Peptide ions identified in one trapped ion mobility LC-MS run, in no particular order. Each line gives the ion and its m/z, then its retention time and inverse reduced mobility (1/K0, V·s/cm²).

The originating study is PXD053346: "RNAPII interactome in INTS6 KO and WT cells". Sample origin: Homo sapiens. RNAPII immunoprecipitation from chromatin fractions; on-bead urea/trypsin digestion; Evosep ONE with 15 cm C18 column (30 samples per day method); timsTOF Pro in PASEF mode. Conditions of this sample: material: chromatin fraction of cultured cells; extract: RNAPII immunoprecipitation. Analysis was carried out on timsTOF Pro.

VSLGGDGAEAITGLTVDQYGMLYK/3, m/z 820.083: 39.1 min, 1/K0 1.052
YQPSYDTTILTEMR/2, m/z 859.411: 30.5 min, 1/K0 1.056
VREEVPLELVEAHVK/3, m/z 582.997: 26.7 min, 1/K0 0.875
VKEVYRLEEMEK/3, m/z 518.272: 15.9 min, 1/K0 0.795
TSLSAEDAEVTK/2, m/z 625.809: 14.1 min, 1/K0 0.879
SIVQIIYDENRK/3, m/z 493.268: 26.2 min, 1/K0 0.775
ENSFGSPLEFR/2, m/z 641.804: 28.0 min, 1/K0 0.940
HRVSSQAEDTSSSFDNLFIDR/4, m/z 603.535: 25.4 min, 1/K0 0.903
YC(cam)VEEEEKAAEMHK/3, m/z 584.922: 13.7 min, 1/K0 0.832
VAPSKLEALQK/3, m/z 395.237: 13.5 min, 1/K0 0.736
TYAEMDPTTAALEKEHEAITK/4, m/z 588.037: 22.1 min, 1/K0 0.854
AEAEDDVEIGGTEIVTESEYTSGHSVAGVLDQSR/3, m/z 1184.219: 32.9 min, 1/K0 1.093
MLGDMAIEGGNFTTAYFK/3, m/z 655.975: 37.3 min, 1/K0 0.921
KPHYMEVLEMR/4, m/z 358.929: 20.4 min, 1/K0 0.711
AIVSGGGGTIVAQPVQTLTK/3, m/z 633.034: 26.8 min, 1/K0 0.907
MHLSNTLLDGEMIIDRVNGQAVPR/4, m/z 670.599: 34.0 min, 1/K0 0.890
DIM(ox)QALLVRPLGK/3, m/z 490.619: 28.4 min, 1/K0 0.809
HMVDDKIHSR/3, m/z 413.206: 5.7 min, 1/K0 0.737
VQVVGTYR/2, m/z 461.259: 13.8 min, 1/K0 0.803
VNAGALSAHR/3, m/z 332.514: 9.1 min, 1/K0 0.686
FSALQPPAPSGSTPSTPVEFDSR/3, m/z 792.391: 29.3 min, 1/K0 0.909
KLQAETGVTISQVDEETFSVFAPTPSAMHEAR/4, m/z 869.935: 33.4 min, 1/K0 1.009
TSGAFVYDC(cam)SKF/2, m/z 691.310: 25.3 min, 1/K0 0.939
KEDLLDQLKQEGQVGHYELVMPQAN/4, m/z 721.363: 33.9 min, 1/K0 0.818
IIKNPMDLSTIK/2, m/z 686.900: 23.7 min, 1/K0 0.956
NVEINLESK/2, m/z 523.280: 18.5 min, 1/K0 0.835